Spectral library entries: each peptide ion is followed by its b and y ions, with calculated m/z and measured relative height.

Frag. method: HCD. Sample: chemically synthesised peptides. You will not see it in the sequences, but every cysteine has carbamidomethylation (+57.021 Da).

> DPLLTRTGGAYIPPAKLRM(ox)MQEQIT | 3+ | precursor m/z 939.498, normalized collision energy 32
(120.066) 10 (y1)
(213.087) 7 (b2)
(233.150) 10 (y2)
(326.171) 18 (b3)
(439.255) 6 (b4)
(456.251) 6 (b9^2)
(491.769) 25 (b10^2)
(540.303) 4 (b5)
(573.301) 30 (b11^2)
(629.843) 7 (b12^2)
(696.404) 4 (b6)
(731.381) 6 (y12^2)
(779.908) 100 (y13^2)
(911.495) 8 (b9)
(961.055) 5 (b18^2)
(982.532) 59 (b10)
(1052.486) 4 (y8)
(1145.595) 78 (b11)
(1165.570) 5 (y9)
(1228.643) 6 (b22^2)
(1258.679) 68 (b12)
(1292.672) 8 (b23^2)
(1293.665) 8 (y10)
(1461.755) 9 (y12)
(1558.808) 7 (y13)

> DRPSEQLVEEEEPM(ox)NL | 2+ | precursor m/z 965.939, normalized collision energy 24
(246.145) 5 (y2)
(272.135) 7 (b2)
(393.180) 3 (y3)
(490.233) 100 (y4)
(585.263) 3 (b5)
(619.276) 8 (y5)
(656.804) 1 (b11^2)
(713.321) 5 (b6)
(721.326) 2 (b12^2)
(769.852) 3 (b13^2)
(826.405) 13 (b7)
(843.370) 6 (b14^2)
(877.361) 5 (y7)
(900.391) 7 (b15^2)
(925.474) 36 (b8)
(1006.403) 9 (y8)
(1054.516) 16 (b9)
(1105.472) 2 (y9)
(1183.559) 8 (b10)
(1218.556) 1 (y10)
(1312.602) 8 (b11)
(1441.644) 29 (b12)

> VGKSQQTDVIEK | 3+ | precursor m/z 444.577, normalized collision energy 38
(147.113) 80 (y1)
(157.097) 15 (b2)
(250.645) 4 (b5^2)
(276.155) 100 (y2)
(285.192) 6 (b3)
(314.674) 2 (b6^2)
(365.198) 1 (b7^2)
(372.224) 8 (b4)
(389.239) 73 (y3)
(422.712) 3 (b8^2)
(472.246) 4 (b9^2)
(488.308) 49 (y4)
(500.283) 13 (b5)
(588.317) 5 (y10^2)
(593.309) 2 (b11^2)
(603.335) 34 (y5)
(616.828) 11 (y11^2)
(628.341) 5 (b6)
(704.383) 35 (y6)
(832.441) 14 (y7)
(844.416) 24 (b8)
(943.484) 12 (b9)
(960.500) 5 (y8)
(1047.532) 26 (y9)

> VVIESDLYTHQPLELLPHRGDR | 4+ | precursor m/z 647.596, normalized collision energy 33
(175.119) 24 (y1)
(199.144) 51 (b2)
(312.228) 3 (b3)
(369.194) 6 (y6^2)
(425.736) 2 (y7^2)
(482.278) 6 (y8^2)
(523.287) 4 (y13^3)
(556.969) 5 (y14^3)
(611.324) 9 (y15^3)
(649.018) 9 (y16^3)
(651.867) 32 (y11^2)
(687.361) 6 (y17^3)
(715.897) 17 (y12^2)
(737.380) 3 (y6)
(759.385) 100 (y19^3)
(784.426) 20 (y13^2)
(797.080) 28 (y20^3)
(830.103) 3 (y21^3)
(834.950) 22 (y14^2)
(916.482) 19 (y15^2)
(973.024) 3 (y16^2)
(1030.537) 5 (y17^2)
(1074.053) 14 (y18^2)
(1138.575) 5 (y19^2)

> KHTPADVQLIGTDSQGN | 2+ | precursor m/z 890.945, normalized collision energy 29
(133.061) 9 (y1)
(190.082) 6 (y2)
(266.161) 21 (b2)
(318.141) 21 (y3)
(367.209) 35 (b3)
(405.173) 16 (y4)
(439.230) 5 (b8^2)
(495.772) 15 (b9^2)
(520.200) 9 (y5)
(535.299) 5 (b5)
(552.314) 11 (b10^2)
(580.825) 5 (b11^2)
(621.247) 5 (y6)
(631.349) 3 (b12^2)
(650.326) 19 (b6)
(678.269) 53 (y7)
(688.862) 10 (b13^2)
(732.378) 12 (b14^2)
(749.394) 19 (b7)
(791.353) 24 (y8)
(796.407) 14 (b15^2)
(824.918) 18 (b16^2)
(877.453) 32 (b8)
(904.437) 11 (y9)
(990.537) 52 (b9)
(1032.496) 5 (y10)
(1103.621) 100 (b10)
(1131.564) 3 (y11)
(1160.642) 15 (b11)
(1261.690) 8 (b12)
(1376.717) 10 (b13)
(1414.681) 5 (y14)
(1463.749) 5 (b14)

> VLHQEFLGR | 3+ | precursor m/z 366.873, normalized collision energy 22
(173.116) 5 (y3^2)
(175.119) 4 (y1)
(213.160) 3 (b2)
(232.140) 53 (y2)
(239.642) 1 (b4^2)
(246.650) 6 (y4^2)
(304.164) 11 (b5^2)
(345.224) 74 (y3)
(350.219) 6 (b3)
(377.698) 6 (b6^2)
(443.730) 44 (y7^2)
(478.277) 4 (b4)
(492.293) 20 (y4)
(500.272) 100 (y8^2)
(607.320) 27 (b5)
(621.336) 7 (y5)
(749.394) 20 (y6)
(754.388) 17 (b6)

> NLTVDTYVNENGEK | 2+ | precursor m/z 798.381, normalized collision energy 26
(147.113) 2 (y1)
(228.134) 62 (b2)
(276.155) 1 (y2)
(329.182) 28 (b3)
(333.177) 5 (y3)
(395.190) 1 (y7^2)
(428.250) 3 (b4)
(447.220) 10 (y4)
(476.722) 1 (y8^2)
(527.246) 1 (y9^2)
(543.277) 5 (b5)
(576.262) 7 (y5)
(584.759) 1 (y10^2)
(634.294) 1 (y11^2)
(644.325) 5 (b6)
(684.818) 5 (y12^2)
(690.305) 32 (y6)
(741.360) 2 (y13^2)
(789.374) 66 (y7)
(807.388) 2 (b7)
(906.457) 2 (b8)
(952.437) 30 (y8)
(1020.500) 1 (b9)
(1053.485) 32 (y9)
(1149.542) 1 (b10)
(1168.512) 100 (y10)
(1263.585) 1 (b11)
(1267.580) 62 (y11)
(1320.607) 1 (b12)
(1368.628) 79 (y12)
(1449.649) 1 (b13)

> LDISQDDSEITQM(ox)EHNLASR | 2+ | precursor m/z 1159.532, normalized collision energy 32
(175.119) 46 (y1)
(229.118) 39 (b2)
(262.151) 59 (y2)
(333.188) 86 (y3)
(342.202) 54 (b3)
(429.234) 18 (b4)
(446.272) 44 (y4)
(560.315) 100 (y5)
(672.320) 18 (b6)
(697.374) 89 (y6)
(766.362) 17 (y13^2)
(787.347) 24 (b7)
(826.417) 68 (y7)
(874.379) 20 (b8)
(881.389) 29 (y15^2)
(945.418) 28 (y16^2)
(973.452) 45 (y8)
(988.934) 46 (y17^2)
(1003.421) 28 (b9)
(1045.476) 23 (y18^2)
(1101.511) 30 (y9)
(1202.558) 93 (y10)
(1315.642) 34 (y11)
(1531.717) 17 (y13)
(1758.749) 14 (b15)
(1872.792) 15 (b16)

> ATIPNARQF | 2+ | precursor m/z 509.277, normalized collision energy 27
(166.086) 1 (y1)
(173.092) 7 (b2)
(286.176) 1 (b3)
(294.145) 1 (y2)
(366.693) 64 (y6^2)
(383.229) 1 (b4)
(423.235) 11 (y7^2)
(450.246) 1 (y3)
(521.283) 2 (y4)
(568.309) 1 (b6)
(635.326) 6 (y5)
(724.410) 1 (b7)
(732.379) 100 (y6)
(845.463) 5 (y7)
(852.469) 1 (b8)
(946.510) 1 (y8)